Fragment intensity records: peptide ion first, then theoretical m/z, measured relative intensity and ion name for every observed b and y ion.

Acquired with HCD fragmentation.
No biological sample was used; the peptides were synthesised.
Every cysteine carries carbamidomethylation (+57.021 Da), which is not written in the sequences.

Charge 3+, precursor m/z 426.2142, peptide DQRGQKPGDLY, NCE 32
182.081 <999> [y_1]
200.601 <10> [b_3^2+]
244.093 <43> [b_2]
295.165 <35> [y_2]
357.188 <31> [b_6^2+]
400.194 <84> [b_3]
405.714 <33> [b_7^2+]
434.225 <273> [b_8^2+]
439.224 <14> [y_8^2+]
457.215 <47> [b_4]
491.739 <473> [b_9^2+]
517.275 <38> [y_9^2+]
548.281 <73> [b_10^2+]
564.266 <35> [y_5]
581.304 <42> [y_10^2+]
585.274 <385> [b_5]
713.369 <353> [b_6]
810.422 <13> [b_7]
867.443 <54> [b_8]
982.470 <31> [b_9]

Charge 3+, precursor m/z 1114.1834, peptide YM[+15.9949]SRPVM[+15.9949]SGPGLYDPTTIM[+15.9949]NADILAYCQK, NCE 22
147.113 <92> [y_1]
275.171 <132> [y_2]
435.202 <638> [y_3]
554.239 <141> [b_4]
598.265 <666> [y_4]
654.807 <271> [b_12^2+]
669.302 <760> [y_5]
736.339 <316> [b_13^2+]
750.360 <83> [b_6]
778.876 <83> [y_13^2+]
782.387 <478> [y_6]
793.853 <605> [b_14^2+]
877.926 <999> [y_15^2+]
892.903 <190> [b_16^2+]
895.471 <220> [y_7]
935.440 <429> [y_16^2+]
943.427 <128> [b_17^2+]
984.428 <126> [b_8]
999.969 <159> [b_18^2+]
1010.498 <417> [y_8]
1041.449 <223> [b_9]
1073.486 <138> [b_19^2+]
1081.535 <246> [y_9]
1130.508 <120> [b_20^2+]
1166.026 <100> [b_21^2+]
1195.578 <380> [y_10]
1280.082 <119> [b_23^2+]
1308.608 <122> [b_12]
1336.624 <136> [b_24^2+]
1455.697 <240> [y_12]
1471.671 <189> [b_13]
1556.745 <84> [y_13]
1754.845 <243> [y_15]

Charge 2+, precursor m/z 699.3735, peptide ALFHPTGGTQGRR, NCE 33
175.119 <900> [y_1]
465.249 <441> [y_9^2+]
469.256 <658> [b_4]
533.779 <574> [y_10^2+]
607.313 <346> [y_11^2+]
929.491 <999> [y_9]
1223.628 <420> [b_12]

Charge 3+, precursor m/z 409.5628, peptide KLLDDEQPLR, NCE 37
175.119 <591> [y_1]
193.132 <116> [y_3^2+]
242.186 <56> [b_2]
257.161 <3> [y_4^2+]
288.203 <246> [y_2]
355.270 <129> [b_3]
385.256 <999> [y_3]
470.297 <104> [b_4]
513.314 <62> [y_4]
585.324 <148> [b_5]
642.357 <12> [y_5]
714.367 <39> [b_6]
757.384 <4> [y_6]
872.411 <3> [y_7]

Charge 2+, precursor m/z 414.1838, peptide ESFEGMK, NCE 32
147.113 <671> [y_1]
217.082 <30> [b_2]
278.153 <174> [y_2]
306.147 <80> [y_5^2+]
335.175 <999> [y_3]
349.663 <12> [y_6^2+]
364.150 <11> [b_3]
464.217 <546> [y_4]
611.286 <332> [y_5]
698.318 <132> [y_6]

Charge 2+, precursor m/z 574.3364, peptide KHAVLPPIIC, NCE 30
179.048 <999> [y_1]
266.161 <62> [b_2]
292.133 <500> [y_2]
323.705 <92> [b_6^2+]
337.198 <21> [b_3]
372.232 <324> [b_7^2+]
428.774 <161> [b_8^2+]
436.267 <60> [b_4]
485.316 <28> [b_9^2+]
502.269 <39> [y_4]
549.351 <449> [b_5]
599.322 <352> [y_5]
646.404 <56> [b_6]
712.406 <17> [y_6]
743.456 <36> [b_7]
856.540 <642> [b_8]
969.624 <252> [b_9]

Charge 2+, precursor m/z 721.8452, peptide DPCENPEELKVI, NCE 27
132.102 <100> [y_1]
213.087 <149> [b_2]
231.170 <424> [y_2]
359.265 <534> [y_3]
373.118 <366> [b_3]
472.349 <257> [y_4]
502.160 <371> [b_4]
601.392 <96> [y_5]
606.764 <115> [b_10^2+]
615.805 <134> [y_10^2+]
616.203 <666> [b_5]
656.298 <999> [b_11^2+]
664.332 <374> [y_11^2+]
730.435 <46> [y_6]
827.487 <649> [y_7]
842.299 <118> [b_7]
941.530 <330> [y_8]
971.341 <382> [b_8]
1070.573 <198> [y_9]
1084.425 <755> [b_9]
1212.520 <147> [b_10]
1230.604 <142> [y_10]
1311.589 <33> [b_11]

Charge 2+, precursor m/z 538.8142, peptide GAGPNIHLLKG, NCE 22
129.066 <60> [b_2]
186.087 <58> [b_3]
204.134 <365> [y_2]
317.218 <170> [y_3]
397.183 <24> [b_5]
430.302 <135> [y_4]
446.274 <329> [y_8^2+]
474.785 <999> [y_9^2+]
501.298 <198> [b_10^2+]
510.303 <95> [y_10^2+]
567.361 <223> [y_5]
647.326 <111> [b_7]
680.445 <41> [y_6]
760.410 <163> [b_8]
794.488 <44> [y_7]
873.494 <535> [b_9]
891.541 <81> [y_8]
948.562 <121> [y_9]

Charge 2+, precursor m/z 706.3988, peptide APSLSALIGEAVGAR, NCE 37
169.097 <327> [b_2]
175.119 <343> [y_1]
256.129 <363> [b_3]
473.283 <147> [y_5]
659.347 <908> [y_7]
772.431 <680> [y_8]
885.515 <643> [y_9]
956.552 <603> [y_10]
1043.584 <999> [y_11]
1156.668 <196> [y_12]
1243.700 <361> [y_13]

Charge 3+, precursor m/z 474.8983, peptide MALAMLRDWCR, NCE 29
175.119 <62> [y_1]
203.085 <171> [b_2]
316.169 <19> [b_3]
453.224 <20> [y_6^2+]
518.744 <85> [y_7^2+]
521.229 <111> [y_3]
554.263 <392> [y_8^2+]
610.805 <998> [y_9^2+]
636.256 <15> [y_4]
646.324 <999> [y_10^2+]